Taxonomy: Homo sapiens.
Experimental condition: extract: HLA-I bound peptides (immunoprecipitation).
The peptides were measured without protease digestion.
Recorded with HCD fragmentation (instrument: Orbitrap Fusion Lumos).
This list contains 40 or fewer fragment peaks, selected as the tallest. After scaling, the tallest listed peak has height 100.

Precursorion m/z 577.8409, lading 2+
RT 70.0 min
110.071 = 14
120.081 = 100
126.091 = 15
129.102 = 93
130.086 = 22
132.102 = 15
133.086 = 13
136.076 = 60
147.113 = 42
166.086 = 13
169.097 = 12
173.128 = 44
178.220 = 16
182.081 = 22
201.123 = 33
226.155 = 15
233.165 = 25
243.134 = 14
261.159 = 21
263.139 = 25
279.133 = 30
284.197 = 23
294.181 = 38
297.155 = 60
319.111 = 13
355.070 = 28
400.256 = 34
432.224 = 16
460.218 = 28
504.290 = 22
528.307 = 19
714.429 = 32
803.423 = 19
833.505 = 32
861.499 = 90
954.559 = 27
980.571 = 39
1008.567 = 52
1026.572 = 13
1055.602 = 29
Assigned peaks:
* 120.081 = immonium F
* 129.102 = y1-H2O
* 861.499 = b7
* 1008.567 = b8
* 173.128 = a2
* 147.113 = y1
* 980.571 = a8
* 294.181 = y2
* 201.123 = b2
* 714.429 = b6
* 833.505 = a7
* 1055.602 = y8
* 954.559 = y7
* 233.165 = internal LF-CO
* 504.290 = b4
* 130.086 = y1-NH3
* 261.159 = internal LF
* 528.307 = y8(2+)
Peptide candidates: {"VTFRPLFFK": "99%"}
Modified residues: none
Chemical formula: C59H87N13O11
Calculated monoisotopic mass: 1153.6648 Da
Precursor mass error: +2.1 ppm
Matched intensity: 60%
Bond coverage: 6 of 8
Taxon: Homo sapiens
Measured neutral mass: 1153.667 Da
Order taken from the database: F3-R4, P5-L6